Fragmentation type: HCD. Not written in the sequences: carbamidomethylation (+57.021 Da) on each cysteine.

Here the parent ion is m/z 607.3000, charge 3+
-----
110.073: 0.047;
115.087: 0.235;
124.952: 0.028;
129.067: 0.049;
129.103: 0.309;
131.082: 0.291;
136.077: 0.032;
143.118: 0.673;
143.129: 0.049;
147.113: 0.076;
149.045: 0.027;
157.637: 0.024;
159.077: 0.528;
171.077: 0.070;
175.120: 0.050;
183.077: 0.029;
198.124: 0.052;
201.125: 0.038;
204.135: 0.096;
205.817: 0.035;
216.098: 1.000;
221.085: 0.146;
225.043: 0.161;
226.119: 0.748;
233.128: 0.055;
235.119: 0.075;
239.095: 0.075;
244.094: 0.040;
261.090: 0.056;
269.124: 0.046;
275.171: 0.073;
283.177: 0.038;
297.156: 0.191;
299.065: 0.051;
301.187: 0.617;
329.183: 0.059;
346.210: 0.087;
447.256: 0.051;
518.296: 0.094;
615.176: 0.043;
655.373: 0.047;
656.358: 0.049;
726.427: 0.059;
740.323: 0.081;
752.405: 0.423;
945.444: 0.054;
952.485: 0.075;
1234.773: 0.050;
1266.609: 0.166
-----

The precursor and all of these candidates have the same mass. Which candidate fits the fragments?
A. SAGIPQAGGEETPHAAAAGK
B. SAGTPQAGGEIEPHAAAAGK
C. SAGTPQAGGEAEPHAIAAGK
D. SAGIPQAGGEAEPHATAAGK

D, SAGIPQAGGEAEPHATAAGK. Matching the b and y ions to the spectrum gives 9 for A, 6 for B, 6 for C and 12 for D.

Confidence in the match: 0.90
Annotation:
216.098	b3+
226.119	int. PQ
301.187	a4+
159.077	b2+
752.405	y8+
129.103	y1-H2O+
131.082	a2+
297.156	int. PQA
1266.609	y14+
204.135	y2+
518.296	y6+
346.210	y4+
147.113	y1+
235.119	int. PH
952.485	y10+
275.171	y3+
329.183	b4+
198.124	int. PQ-CO
447.256	y5+
129.067	int. AG
110.073	Imm-H
244.094	int. GGE